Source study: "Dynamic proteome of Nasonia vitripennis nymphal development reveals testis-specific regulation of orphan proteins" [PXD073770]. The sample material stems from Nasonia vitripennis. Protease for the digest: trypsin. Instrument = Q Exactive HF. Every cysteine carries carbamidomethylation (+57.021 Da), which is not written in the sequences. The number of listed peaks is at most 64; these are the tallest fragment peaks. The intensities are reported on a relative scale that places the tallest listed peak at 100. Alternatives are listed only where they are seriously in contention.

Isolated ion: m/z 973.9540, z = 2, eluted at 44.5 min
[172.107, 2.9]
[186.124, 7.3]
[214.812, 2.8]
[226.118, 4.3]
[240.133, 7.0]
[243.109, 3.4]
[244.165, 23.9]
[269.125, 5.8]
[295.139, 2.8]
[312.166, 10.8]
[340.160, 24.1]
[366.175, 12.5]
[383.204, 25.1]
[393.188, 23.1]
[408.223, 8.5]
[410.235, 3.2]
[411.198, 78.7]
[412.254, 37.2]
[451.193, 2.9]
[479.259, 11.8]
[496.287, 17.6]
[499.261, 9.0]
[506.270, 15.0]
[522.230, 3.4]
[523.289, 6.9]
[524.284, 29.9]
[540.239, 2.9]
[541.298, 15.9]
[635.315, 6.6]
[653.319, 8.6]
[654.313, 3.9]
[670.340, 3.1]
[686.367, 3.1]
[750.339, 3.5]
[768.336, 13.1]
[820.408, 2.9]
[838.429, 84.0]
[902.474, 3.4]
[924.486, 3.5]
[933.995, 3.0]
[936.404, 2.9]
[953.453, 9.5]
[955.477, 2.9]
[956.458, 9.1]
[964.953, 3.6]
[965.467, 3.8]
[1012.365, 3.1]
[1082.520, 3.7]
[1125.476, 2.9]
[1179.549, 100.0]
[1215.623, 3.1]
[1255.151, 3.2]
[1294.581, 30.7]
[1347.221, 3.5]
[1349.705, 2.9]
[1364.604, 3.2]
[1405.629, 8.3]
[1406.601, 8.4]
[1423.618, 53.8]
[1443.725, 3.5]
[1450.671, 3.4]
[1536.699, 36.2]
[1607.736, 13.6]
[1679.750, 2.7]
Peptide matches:
1) GGGPAAIEDPEDPAEEPAPK | 99%
PTMs: none
Elemental formula: C83H127N21O33
Theoretical neutral mass: 1945.8905 Da
Share of listed intensity explained: 81%
Bond coverage: 12 of 19
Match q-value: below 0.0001
Measured neutral mass: 1945.893 Da
Residues the ladder does not order: G1-P4, P10-E11, P13-A14, P17-A18, P19-K20
Peaks accounted for:
226.118 → internal-GPA
240.133 → internal-PAA
244.165 → y2+
269.125 → b4+
312.166 → a5+
340.160 → b5+
383.204 → a6+
393.188 → b6-H2O+
411.198 → b6+
412.254 → y4+
496.287 → a7+
506.270 → b7-H2O+
523.289 → y5-H2O+
524.284 → b7+
541.298 → y5+
635.315 → b8-H2O+
653.319 → b8+
670.340 → y6+
750.339 → b9-H2O+
820.408 → y8-H2O+
838.429 → y8+
953.453 → y9+
964.953 → precursor-H2O++
1179.549 → y11+
1294.581 → y12+
1406.601 → b15+
1423.618 → y13+
1536.699 → y14+
1607.736 → y15+